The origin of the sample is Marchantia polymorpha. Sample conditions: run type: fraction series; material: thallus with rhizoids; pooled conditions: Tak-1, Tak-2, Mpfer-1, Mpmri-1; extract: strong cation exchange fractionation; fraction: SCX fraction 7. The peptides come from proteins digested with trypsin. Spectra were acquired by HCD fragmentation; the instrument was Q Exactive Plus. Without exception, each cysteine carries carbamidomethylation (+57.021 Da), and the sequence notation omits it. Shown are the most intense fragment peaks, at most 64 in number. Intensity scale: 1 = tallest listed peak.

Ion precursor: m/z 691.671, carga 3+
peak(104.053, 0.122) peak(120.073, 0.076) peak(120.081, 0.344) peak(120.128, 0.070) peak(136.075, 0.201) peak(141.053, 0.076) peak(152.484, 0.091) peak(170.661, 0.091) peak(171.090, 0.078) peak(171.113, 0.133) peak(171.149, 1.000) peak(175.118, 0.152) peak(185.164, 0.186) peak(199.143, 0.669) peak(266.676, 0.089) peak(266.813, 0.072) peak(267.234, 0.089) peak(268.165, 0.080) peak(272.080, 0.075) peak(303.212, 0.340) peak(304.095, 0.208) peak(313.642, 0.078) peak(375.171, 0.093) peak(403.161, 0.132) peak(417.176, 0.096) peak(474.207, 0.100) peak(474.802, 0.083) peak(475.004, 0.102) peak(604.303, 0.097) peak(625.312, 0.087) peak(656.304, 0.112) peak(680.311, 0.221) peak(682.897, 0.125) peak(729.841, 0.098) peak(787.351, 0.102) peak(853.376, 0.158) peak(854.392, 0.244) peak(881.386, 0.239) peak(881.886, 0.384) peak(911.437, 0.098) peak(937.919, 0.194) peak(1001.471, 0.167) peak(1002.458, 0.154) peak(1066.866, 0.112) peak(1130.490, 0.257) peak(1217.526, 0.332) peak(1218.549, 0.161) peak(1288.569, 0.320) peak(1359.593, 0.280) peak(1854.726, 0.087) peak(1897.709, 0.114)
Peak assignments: {"175.12": "y1 +R", "303.21": "y2 +K", "604.30": "y5 +ADD", "854.39": "y7 +YS", "1001.47": "y8 +F", "1130.49": "y9 +E", "1217.53": "y10 +S", "1288.57": "y11 +A", "1359.59": "y12 +A", "680.31": "y12(2+)", "729.84": "y13(2+) +V", "787.35": "y14(2+) +D", "881.39": "y16(2+) +GM", "937.92": "y17(2+) +I", "199.14": "b2 +VV", "171.15": "a2", "171.11": "int(IG)", "304.10": "int(GMD)", "403.16": "int(GMDV)", "417.18": "int(IGMD)", "104.05": "imm M", "120.08": "imm F", "136.08": "imm Y", "881.89": "y16(2+) isotope"}
Candidate peptides:
- VVIGMDVAASEFYSADDKR | confident
Explained intensity: 70%
Cleavages seen: 13 of 18
Protein match: phosphopyruvate hydratase (AXG93_1783s1050, A0A176VF03)
Location: 424-442
Organism: Marchantia polymorpha
Measured neutral mass: 2071.991 Da
Order not shown by the fragments: G4-M5, Y13-S14, A15-D17